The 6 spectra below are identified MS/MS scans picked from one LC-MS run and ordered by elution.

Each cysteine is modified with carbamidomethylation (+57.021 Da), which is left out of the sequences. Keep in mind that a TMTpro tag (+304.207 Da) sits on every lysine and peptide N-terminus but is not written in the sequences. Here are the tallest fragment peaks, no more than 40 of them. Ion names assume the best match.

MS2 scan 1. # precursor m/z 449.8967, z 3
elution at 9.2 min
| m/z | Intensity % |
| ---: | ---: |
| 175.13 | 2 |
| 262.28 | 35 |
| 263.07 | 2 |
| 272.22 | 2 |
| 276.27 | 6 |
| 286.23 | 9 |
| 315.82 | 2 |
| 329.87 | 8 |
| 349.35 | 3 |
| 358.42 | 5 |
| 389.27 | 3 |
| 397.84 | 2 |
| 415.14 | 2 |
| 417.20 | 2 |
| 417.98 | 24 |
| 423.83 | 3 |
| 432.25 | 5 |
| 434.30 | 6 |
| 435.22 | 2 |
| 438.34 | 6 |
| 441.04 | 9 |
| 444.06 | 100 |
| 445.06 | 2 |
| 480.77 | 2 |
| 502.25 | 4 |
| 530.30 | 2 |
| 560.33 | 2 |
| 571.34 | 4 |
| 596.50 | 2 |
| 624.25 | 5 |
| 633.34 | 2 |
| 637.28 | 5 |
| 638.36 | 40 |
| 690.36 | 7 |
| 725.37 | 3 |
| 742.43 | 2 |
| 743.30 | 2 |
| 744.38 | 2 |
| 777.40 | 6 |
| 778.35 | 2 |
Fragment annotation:
  175.13 y1
  272.22 y2-NH3
  286.23 b2^2
  329.87 b3^2
  349.35 b4-H2O^2
  358.42 b4^2
  389.27 y7^2
  423.83 b5^2
  434.30 b1
  435.22 b1 13C
  444.06 p-H2O^3
  502.25 y4
  571.34 b2
  633.34 y5
  690.36 y6
  777.40 y7
  778.35 y7 13C
Candidate peptides: {"EHSGMNVNR": "almost certain, 99%"}
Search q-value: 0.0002 | Observed mass: 1346.668 Da

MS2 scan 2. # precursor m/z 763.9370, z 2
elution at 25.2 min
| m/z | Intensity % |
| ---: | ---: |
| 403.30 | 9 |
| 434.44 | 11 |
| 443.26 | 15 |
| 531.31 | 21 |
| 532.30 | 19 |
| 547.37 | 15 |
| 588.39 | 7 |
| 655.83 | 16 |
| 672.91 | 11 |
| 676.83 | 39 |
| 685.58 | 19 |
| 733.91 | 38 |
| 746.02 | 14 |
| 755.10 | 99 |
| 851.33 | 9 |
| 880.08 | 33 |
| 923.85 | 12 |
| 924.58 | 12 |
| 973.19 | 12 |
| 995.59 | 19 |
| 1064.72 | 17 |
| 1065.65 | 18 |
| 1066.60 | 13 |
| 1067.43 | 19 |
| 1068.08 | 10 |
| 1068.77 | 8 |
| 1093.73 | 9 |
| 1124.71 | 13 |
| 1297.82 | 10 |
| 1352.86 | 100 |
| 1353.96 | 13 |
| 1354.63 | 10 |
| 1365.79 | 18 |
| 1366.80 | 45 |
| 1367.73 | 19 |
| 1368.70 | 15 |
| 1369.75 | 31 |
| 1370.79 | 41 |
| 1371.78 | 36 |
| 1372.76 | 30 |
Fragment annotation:
  403.30 y3
  434.44 b1
  547.37 y6^2
  676.83 b6^2
  755.10 p-H2O^2
  995.59 b3
  1093.73 y6
  1124.71 b4
  1352.86 b6
  1353.96 b6 13C
Candidate peptides: {"EKEELDR": "highly likely, 85%"}
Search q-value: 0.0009 | Observed mass: 1525.859 Da

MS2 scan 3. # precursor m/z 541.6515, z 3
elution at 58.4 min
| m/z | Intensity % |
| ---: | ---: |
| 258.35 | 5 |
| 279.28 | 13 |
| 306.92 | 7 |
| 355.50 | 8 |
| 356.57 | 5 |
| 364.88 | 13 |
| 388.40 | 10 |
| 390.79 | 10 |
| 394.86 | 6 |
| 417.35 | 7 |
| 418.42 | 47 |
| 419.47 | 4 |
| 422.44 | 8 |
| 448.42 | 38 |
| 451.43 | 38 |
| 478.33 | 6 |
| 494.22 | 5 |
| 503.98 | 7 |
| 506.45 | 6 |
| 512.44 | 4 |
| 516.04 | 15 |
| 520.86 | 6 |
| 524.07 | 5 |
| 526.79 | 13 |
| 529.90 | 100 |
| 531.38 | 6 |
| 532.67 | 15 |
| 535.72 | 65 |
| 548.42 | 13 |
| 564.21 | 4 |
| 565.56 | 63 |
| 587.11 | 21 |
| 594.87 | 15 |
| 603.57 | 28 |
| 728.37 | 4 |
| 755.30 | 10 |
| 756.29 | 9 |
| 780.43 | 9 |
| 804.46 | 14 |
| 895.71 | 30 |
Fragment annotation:
  355.50 b4^2
  364.88 y3^2
  390.79 b5^2
  418.42 b1
  419.47 b1 13C
  422.44 y4^2
  448.42 b6^2
  451.43 y1
  506.45 y6^2
  520.86 b7-H2O^2
  529.90 b7^2
  535.72 p-H2O^3
  548.42 y2-NH3
  565.56 y2
  587.11 b8^2
  603.57 y8^2
  728.37 y3
  780.43 b5
  895.71 b6
Candidate peptides: {"LPPPADYNK": "almost certain, 99%"}
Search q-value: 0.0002 | Observed mass: 1621.933 Da

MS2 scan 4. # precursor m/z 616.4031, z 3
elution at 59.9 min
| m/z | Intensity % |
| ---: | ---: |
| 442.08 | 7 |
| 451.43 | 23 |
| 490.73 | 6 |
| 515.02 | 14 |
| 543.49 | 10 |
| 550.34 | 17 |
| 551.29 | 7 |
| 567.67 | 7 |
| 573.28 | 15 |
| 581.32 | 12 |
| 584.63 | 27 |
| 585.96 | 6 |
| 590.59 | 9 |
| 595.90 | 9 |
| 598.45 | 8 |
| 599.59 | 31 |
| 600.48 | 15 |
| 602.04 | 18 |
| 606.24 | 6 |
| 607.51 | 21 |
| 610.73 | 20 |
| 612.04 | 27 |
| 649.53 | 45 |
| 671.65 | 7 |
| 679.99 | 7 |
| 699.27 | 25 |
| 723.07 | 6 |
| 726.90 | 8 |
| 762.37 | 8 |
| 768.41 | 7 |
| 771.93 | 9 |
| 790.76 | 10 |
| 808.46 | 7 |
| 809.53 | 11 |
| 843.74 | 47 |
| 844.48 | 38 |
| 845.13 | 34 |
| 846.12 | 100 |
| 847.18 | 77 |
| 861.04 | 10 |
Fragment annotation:
  451.43 y1
  515.02 b3^2
  543.49 b4^2
  550.34 y2
  551.29 y2 13C
  610.73 p-H2O^3
  649.53 y3
  699.27 b7^2
Candidate peptides: {"KYQGLVVK": "almost certain, 99%"}
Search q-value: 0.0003 | Observed mass: 1846.187 Da

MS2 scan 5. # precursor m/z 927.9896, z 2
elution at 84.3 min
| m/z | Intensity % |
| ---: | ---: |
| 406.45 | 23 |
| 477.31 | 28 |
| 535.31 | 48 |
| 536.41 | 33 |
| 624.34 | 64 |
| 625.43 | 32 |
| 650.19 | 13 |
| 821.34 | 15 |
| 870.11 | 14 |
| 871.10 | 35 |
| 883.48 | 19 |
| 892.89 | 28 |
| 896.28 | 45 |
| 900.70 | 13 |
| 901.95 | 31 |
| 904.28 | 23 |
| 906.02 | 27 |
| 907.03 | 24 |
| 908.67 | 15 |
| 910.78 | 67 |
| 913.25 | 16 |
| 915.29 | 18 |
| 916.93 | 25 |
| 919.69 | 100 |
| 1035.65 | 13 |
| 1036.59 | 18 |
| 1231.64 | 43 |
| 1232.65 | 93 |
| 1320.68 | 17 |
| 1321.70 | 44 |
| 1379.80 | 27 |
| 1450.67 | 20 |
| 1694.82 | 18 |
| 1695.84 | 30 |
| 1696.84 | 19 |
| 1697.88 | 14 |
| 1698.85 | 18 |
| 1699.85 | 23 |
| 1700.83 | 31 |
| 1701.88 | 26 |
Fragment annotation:
  406.45 b1
  477.31 b2
  535.31 y4
  624.34 b3
  625.43 b3 13C
  650.19 y5
  1035.65 b7
  1231.64 y11
  1320.68 b10
Candidate peptides: {"TAFPNSIAVDLCSR": "highly likely, 90%"}
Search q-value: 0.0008 | Observed mass: 1853.965 Da

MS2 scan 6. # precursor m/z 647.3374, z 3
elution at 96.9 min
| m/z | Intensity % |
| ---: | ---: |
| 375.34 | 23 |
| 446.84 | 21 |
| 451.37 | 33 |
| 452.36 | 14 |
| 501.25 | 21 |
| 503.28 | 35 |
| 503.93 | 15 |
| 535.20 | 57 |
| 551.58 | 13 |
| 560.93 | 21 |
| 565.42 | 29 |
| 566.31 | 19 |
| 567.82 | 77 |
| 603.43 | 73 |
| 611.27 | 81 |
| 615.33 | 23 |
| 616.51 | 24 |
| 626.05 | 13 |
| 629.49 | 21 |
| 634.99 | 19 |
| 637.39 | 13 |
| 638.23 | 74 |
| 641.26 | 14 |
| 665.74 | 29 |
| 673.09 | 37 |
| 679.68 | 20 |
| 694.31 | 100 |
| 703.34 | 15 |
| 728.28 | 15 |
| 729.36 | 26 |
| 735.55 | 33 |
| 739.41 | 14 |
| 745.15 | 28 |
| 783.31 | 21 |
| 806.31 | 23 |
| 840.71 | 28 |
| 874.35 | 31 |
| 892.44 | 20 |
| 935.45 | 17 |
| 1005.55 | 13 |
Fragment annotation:
  375.34 y3
  535.20 y4
  567.82 b7^2
  603.43 b8^2
  694.31 b10-H2O^2
  703.34 b10^2
  735.55 y6
  783.31 b11^2
  806.31 y7
  874.35 b13-H2O^2 or b5-H2O
  892.44 b5
  935.45 y8
  1005.55 b6
Candidate peptides: {"EETEVLEASLCSLR": "highly likely, 90%"}
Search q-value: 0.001 | Observed mass: 1938.990 Da

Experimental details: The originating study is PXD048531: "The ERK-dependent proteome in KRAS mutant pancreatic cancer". Sample organism: Homo sapiens. Sample details: material: cultured cells; health: pancreatic ductal adenocarcinoma (KRAS mutant); extract: total peptides (global proteome); multiplexed conditions: SCH772984 1 uM vs vehicle (DMSO), 1 h and 24 h; fraction: 8. The proteins underwent trypsin digestion. Fragmentation by CID; spectra measured on Orbitrap Fusion Lumos. Expect fragment mass errors of up to 0.5 m/z.